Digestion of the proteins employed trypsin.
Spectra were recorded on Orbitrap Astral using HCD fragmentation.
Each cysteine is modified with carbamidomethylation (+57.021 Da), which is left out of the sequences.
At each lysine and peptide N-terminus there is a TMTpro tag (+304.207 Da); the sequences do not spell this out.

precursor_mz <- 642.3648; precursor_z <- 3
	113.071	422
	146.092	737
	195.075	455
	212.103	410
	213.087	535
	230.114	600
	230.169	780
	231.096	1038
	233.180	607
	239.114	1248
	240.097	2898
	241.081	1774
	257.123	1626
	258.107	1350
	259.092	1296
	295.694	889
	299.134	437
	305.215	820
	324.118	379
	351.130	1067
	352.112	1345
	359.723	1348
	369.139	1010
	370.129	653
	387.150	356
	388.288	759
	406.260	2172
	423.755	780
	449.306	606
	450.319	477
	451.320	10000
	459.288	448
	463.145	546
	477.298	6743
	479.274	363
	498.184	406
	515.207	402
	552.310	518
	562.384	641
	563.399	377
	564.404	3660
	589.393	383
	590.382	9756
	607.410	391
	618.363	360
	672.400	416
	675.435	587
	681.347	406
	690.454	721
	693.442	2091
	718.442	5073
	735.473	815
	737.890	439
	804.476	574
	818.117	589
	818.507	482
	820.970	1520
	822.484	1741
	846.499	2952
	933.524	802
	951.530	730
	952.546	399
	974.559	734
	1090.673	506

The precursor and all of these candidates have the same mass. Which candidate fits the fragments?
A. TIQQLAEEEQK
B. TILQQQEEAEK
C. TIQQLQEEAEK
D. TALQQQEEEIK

Chosen: D (TALQQQEEEIK). A count of matched b and y ions gives 2 for A, 2 for B, 2 for C and 11 for D.

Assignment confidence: confident, 99%
Peaks accounted for: 230.114 -> int(QE-CO), 231.096 -> int(EE-CO), 240.097 -> int(QE-H2O), 241.081 -> int(EE-H2O), 257.123 -> int(QQ), 258.107 -> int(QE), 259.092 -> int(EE), 305.215 -> whole tag, 369.139 -> int(QEE-H2O), 387.150 -> int(QEE), 406.260 -> b1, 449.306 -> a2, 451.320 -> y1, 459.288 -> b2-H2O, 477.298 -> b2, 515.207 -> int(QQEE), 562.384 -> a3, 564.404 -> y2, 590.382 -> b3, 675.435 -> y3-H2O, 693.442 -> y3, 718.442 -> b4, 804.476 -> y4-H2O, 818.507 -> a5, 822.484 -> y4, 846.499 -> b5, 933.524 -> y5-H2O, 951.530 -> y5, 974.559 -> b6